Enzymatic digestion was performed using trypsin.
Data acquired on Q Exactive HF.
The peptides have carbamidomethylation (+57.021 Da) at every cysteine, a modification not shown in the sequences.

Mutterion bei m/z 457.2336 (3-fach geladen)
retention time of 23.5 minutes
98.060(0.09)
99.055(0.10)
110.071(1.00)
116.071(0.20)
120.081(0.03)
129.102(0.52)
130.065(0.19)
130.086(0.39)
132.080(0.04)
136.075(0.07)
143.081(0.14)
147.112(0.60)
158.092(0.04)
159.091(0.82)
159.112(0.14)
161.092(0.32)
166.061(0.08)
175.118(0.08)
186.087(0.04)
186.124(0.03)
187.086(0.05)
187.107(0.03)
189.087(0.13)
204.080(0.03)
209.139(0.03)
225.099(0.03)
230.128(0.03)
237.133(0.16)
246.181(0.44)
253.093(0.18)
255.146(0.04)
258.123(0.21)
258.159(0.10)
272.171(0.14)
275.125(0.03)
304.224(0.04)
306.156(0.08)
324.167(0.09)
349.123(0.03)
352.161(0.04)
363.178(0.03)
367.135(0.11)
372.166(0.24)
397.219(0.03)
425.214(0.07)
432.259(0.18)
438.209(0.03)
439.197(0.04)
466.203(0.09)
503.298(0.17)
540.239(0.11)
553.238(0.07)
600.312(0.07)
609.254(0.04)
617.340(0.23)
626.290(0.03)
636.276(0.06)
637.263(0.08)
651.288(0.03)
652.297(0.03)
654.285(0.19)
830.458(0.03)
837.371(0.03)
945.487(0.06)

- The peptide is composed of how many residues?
  It has 12 residues.

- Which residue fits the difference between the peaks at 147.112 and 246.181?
  Here the gap is 99.069, a match for valine (V) with its residue mass of 99.068.

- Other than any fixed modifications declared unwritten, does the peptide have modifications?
  Nope.

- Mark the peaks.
  y1 = 147.112; y2 = 246.181; y3 = 432.259; y4 = 503.298; y5 = 617.340; y7 = 830.458; y8 = 945.487; b2 = 189.087; b4 = 425.214; b5 = 540.239; b6 = 654.285; y1-H2O = 129.102; y1-NH3 = 130.086; y5-NH3 = 600.312; b6-H2O = 636.276; b6-NH3 = 637.263; a2 = 161.092; a4 = 397.219; a6 = 626.290; int. NA-CO = 158.092; int. SV-CO = 159.112; int. NA = 186.087; int. SV = 187.107; int. VH-CO = 209.139; int. HD-CO = 225.099; int. AW-CO = 230.128; int. VH = 237.133; int. HD = 253.093; int. AW = 258.123; int. SVH-H2O = 306.156; int. SVH = 324.167; int. VHD = 352.161; int. HDN = 367.135; int. NAW = 372.166; int. VHDN = 466.203; imm(H) = 110.071; imm(W) = 159.091

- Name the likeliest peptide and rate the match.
  * TSVHDNVNAWVK: 0.99

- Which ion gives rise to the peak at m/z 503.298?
  m/z 503.298 represents y4, namely the last 4 residues (AWVK), charge 1+.